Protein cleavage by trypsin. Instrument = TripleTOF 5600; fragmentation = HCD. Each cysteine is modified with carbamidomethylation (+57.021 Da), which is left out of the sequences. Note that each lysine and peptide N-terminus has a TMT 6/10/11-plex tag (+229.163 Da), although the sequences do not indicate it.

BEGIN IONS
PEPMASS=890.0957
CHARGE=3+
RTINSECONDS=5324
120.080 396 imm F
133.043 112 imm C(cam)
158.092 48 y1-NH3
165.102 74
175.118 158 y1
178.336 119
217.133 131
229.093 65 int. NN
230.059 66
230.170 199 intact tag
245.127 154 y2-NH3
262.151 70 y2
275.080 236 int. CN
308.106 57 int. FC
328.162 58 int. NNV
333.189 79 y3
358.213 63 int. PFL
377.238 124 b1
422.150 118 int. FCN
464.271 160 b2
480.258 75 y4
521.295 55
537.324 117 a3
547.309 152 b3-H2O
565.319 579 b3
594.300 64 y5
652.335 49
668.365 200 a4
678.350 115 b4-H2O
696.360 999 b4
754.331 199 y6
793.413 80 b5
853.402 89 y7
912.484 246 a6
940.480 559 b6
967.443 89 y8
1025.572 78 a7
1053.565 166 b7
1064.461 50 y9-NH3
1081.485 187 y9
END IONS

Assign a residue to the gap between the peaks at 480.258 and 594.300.
The residue mass of asparagine (N) is 114.043, which matches the gap of 114.042.

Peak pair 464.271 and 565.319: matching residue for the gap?
They sit 101.048 apart, and that matches threonine (T) (residue mass 101.048).

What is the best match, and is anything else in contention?
FSTMPFLFCNINNVCNFASR
P(correct): 99%
Runners-up: none in contention

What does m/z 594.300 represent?
At m/z 594.300 the ion is y5, which denotes the last 5 residues (NFASR), charge 1+.

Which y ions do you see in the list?
y1, y2, y3, y4, y5, y6, y7, y8 and y9.